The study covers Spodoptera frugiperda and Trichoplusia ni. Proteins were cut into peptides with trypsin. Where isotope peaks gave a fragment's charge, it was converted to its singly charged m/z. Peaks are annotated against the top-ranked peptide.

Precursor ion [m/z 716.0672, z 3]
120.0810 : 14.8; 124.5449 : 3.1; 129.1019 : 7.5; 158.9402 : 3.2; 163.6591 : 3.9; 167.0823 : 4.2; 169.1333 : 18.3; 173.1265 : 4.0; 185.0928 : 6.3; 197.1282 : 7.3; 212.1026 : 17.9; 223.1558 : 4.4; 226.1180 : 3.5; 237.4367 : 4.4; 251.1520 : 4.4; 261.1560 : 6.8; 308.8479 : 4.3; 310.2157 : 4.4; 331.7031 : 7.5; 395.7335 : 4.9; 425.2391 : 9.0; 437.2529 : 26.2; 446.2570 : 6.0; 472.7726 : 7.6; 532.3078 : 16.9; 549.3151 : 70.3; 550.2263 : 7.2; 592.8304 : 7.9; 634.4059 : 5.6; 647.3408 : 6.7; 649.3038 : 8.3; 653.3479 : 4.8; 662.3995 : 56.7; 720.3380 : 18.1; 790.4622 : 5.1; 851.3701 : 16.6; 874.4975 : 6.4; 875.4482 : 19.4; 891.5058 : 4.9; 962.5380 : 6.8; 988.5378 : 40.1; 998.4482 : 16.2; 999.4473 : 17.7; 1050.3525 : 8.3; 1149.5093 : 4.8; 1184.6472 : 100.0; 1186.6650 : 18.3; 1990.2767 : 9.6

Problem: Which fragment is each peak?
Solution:
129.1019  y1-H2O
169.1333  internal PV-CO
197.1282  internal PV
223.1558  a2
251.1520  b2
261.1560  y2
310.2157  internal PVL
331.7031  b6++
395.7335  b7++
425.2391  internal PVLD
437.2529  b8-H2O++
446.2570  b8++
472.7726  b9-H2O++
532.3078  y5
549.3151  b5
592.8304  y11++
634.4059  a6
647.3408  y6
653.3479  internal PVLDID
662.3995  b6
790.4622  b7
875.4482  y8
891.5058  b8
962.5380  b9
988.5378  y9
1184.6472  y11

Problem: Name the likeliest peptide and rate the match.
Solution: HILNALQTAPVLDIDGTLNK
Conf.: 0.99
Could also be: none

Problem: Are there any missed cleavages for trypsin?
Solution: Zero.

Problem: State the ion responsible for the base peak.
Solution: Assignment for m/z 1184.6472: y11, i.e. the last 11 residues (PVLDIDGTLNK), charge 1+.